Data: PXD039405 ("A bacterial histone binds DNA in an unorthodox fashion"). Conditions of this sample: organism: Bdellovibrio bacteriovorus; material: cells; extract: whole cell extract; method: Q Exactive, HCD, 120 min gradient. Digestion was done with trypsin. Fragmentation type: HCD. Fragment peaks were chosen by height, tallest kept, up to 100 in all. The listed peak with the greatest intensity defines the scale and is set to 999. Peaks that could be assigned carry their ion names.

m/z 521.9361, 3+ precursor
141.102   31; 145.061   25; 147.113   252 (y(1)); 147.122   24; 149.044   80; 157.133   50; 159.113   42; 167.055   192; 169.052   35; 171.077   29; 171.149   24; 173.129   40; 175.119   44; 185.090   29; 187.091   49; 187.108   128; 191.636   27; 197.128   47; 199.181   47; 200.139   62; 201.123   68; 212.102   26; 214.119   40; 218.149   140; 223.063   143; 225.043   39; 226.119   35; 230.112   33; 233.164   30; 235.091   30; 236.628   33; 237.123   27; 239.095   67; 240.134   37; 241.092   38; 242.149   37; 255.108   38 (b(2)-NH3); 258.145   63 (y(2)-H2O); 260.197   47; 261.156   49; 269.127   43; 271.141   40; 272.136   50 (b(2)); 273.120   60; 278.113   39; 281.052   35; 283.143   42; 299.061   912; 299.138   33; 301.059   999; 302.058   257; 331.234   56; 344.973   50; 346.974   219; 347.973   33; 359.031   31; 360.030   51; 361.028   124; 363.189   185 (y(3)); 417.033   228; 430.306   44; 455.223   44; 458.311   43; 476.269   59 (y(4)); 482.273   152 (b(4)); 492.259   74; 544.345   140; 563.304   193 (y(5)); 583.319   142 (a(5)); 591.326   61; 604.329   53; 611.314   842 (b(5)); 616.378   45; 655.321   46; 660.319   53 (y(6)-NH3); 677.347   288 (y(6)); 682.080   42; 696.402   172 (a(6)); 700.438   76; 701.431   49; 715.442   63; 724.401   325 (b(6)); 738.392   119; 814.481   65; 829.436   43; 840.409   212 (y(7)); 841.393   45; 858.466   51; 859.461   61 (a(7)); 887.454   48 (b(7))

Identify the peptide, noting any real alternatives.
DRPLEIYNSLSEK (0.90)
Likely interfering peptide: VSGQTQFNGVNVLAK, charge 3, m/z 521.28; its peaks: b(2) at 187.108, y(2) at 218.149, y(3) at 331.234, y(5) at 544.345, y(7) at 700.438, y(8) at 814.481